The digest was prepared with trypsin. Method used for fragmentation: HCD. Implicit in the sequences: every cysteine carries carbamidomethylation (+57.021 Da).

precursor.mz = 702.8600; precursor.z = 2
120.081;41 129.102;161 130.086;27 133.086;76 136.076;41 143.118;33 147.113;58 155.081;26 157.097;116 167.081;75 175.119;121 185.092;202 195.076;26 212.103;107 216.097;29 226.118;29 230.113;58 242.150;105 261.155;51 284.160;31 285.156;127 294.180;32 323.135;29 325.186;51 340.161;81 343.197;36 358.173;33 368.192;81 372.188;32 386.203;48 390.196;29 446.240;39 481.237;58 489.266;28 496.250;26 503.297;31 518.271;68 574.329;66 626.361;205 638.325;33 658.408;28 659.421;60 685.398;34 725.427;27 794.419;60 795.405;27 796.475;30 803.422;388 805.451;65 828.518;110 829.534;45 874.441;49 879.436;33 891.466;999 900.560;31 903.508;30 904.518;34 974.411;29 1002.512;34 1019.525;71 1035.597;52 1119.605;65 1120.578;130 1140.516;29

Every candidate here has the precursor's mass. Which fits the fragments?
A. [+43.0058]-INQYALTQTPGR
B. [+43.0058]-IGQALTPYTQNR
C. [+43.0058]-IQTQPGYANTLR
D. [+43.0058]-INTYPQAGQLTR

C
Matched b and y ions: 2 for A, 4 for B, 11 for C and 4 for D.

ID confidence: 0.99
Peak annotations:
- y1 +R, 175.119
- y4 +NTL, 503.297
- y5 +A, 574.329
- y7 +GY, 794.419
- y8 +P, 891.466
- y8^2, 446.240
- y9 +Q, 1019.525
- y10 +T, 1120.578
- b1 +[+43.0058]-I, 157.097
- b2 +Q, 285.156
- b3 +T, 386.203
- y8-17, 874.441
- y9-17, 1002.512
- b3-18, 368.192
- b4-18, 496.250
- a1, 129.102
- PG internal, 155.081
- QT-18 internal, 212.103
- NT internal, 216.097
- QP internal, 226.118
- QT internal, 230.113
- QTQ-18 internal, 340.161
- QTQ internal, 358.173
- immonium Y, 136.076